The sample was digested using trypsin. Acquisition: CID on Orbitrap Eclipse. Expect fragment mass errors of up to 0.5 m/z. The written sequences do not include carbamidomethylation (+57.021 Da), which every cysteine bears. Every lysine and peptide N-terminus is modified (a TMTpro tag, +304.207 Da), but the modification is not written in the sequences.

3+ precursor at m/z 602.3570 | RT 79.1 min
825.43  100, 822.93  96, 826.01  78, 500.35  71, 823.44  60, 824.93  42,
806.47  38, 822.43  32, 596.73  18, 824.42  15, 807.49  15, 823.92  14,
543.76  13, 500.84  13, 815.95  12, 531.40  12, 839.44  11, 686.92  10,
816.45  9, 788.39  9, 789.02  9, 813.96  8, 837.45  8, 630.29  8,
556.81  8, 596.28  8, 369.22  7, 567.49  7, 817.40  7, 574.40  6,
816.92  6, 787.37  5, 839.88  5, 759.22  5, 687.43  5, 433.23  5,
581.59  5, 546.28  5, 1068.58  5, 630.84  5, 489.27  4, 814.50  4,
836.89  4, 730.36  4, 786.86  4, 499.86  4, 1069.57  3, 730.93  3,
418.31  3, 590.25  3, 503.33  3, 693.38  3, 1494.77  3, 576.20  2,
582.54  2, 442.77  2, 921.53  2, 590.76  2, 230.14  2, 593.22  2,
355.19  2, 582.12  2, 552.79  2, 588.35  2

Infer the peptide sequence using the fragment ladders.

Neutral mass 1804.049 Da (precursor m/z 602.3570, 3+).

y ladder (C-terminus first), start = water + proton (19.018):
y 433.23: +414.21 = an unassigned stretch
y 546.28: +113.05 = L/I
y 693.38: +147.10 = F
y 806.47: +113.09 = L/I
y 921.53: +115.06 = D
y 1068.58: +147.05 = F
Step from the last y ion to MH+: 736.48 = K(+304.21) with the terminal +304.21

The steps fix KFDLFL<414.21>, where a mass stands for residues that they leave open. L is written for L/I.

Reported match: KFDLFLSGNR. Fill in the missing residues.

The gap of 414.21 is SGNR, calculated 414.198.
Whole peptide: calculated 1804.049 Da, measured 1804.049.

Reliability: 99%
Assignments: y4 (433.23), y5 (546.28), y6 (693.38), y7 (806.47), y8 (921.53), y9 (1068.58), b1²⁺ (369.22), b2²⁺ (442.77), b3²⁺ (500.35), b4²⁺ (556.81), b5²⁺ (630.29), b6²⁺ (686.92), b7²⁺ (730.36), b8²⁺ (759.22), b9²⁺ (815.95), y7-H2O (788.39), p-H2O³⁺ (596.73), y7 iso1 (807.49), y9 iso1 (1069.57)